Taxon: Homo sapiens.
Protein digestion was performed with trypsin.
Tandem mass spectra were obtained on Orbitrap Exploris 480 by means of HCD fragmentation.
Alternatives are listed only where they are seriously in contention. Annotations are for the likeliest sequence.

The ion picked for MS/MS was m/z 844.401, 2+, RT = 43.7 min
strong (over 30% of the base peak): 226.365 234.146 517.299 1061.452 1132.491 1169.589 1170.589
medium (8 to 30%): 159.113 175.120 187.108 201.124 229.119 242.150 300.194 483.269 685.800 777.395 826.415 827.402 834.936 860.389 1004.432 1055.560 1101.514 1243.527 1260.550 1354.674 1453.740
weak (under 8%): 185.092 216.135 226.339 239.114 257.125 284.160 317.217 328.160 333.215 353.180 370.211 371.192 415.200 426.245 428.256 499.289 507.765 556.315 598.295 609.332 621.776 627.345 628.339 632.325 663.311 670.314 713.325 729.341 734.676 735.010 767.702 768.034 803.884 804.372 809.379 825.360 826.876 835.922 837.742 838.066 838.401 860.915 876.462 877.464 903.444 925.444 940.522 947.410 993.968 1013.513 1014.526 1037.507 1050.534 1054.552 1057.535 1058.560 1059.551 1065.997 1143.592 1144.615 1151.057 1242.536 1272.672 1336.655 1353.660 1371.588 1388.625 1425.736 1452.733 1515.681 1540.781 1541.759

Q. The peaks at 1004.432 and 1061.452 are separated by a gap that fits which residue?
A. The gap amounts to 57.020; the matching residue is glycine (G) at residue mass 57.021.

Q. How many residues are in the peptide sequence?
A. Residue count: 17.

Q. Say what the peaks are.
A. 175.120 (y1) | 426.245 (y4) | 483.269 (y5) | 598.295 (y6) | 729.341 (y7) | 947.410 (y9) | 1004.432 (y10) | 1061.452 (y11) | 1132.491 (y12) | 1260.550 (y13) | 187.108 (b2) | 300.194 (b3) | 428.256 (b4) | 556.315 (b5) | 627.345 (b6) | 1242.536 (y13-H2O) | 1243.527 (y13-NH3) | 621.776 (y13-H2O^2) | 1371.588 (y14-NH3) | 685.800 (y14-H2O^2) | 609.332 (b6-H2O) | 159.113 (a2) | 257.125 (int(QAG)) | 328.160 (int(QQA)) | 370.211 (int(LQQ))

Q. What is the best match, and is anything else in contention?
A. SVLQQAGGSMMDGPGPR, 0.99

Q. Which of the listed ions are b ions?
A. b2, b3, b4, b5 and b6.

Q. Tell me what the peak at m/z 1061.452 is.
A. m/z 1061.452: y11, the last 11 residues (GGSMMDGPGPR), charge 1+.

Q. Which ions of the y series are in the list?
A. y1, y4, y5, y6, y7, y9, y10, y11, y12 and y13.

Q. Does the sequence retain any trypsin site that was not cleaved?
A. Missed sites: 0.